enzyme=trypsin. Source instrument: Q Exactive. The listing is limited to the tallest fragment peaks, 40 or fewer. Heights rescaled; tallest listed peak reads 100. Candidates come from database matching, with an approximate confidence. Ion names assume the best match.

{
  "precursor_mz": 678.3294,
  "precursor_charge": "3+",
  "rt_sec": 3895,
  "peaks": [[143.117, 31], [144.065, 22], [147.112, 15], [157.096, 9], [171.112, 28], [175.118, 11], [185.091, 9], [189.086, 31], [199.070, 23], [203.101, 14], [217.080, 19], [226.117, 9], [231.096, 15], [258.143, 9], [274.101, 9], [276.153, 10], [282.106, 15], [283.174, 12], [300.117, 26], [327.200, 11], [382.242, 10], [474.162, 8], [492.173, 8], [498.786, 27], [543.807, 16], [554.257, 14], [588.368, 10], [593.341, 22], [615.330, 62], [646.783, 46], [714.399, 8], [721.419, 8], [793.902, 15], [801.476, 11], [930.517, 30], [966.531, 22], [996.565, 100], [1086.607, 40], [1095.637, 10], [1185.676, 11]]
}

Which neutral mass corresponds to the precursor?
Evaluating 3 × (m/z − 1.00728) gives 2031.966 Da.

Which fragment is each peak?
147.11  y(1)
189.09  a(2)
199.07  b(2)-H2O
203.10  y(3)++
217.08  b(2)
231.10  internal-TE
258.14  y(2)-H2O
274.10  internal-ESG
276.15  y(2)
283.17  internal-PGK
300.12  b(3)-H2O
382.24  internal-VPGK
498.79  y(9)++
615.33  y(5)
714.40  y(6)
793.90  y(15)++
996.57  y(9)
1095.64  y(10)

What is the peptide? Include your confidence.
DTTESGSEMVPGKVPLEEK
Probability: 99%
Probably mixed in: GIVGVENVAELKK, 2+, precursor 678.40. Ions: b(2) 171.11, b(4) 327.20, y(5) 588.37, y(7) 801.48, y(8) 930.52, y(10) 1086.61, y(11) 1185.68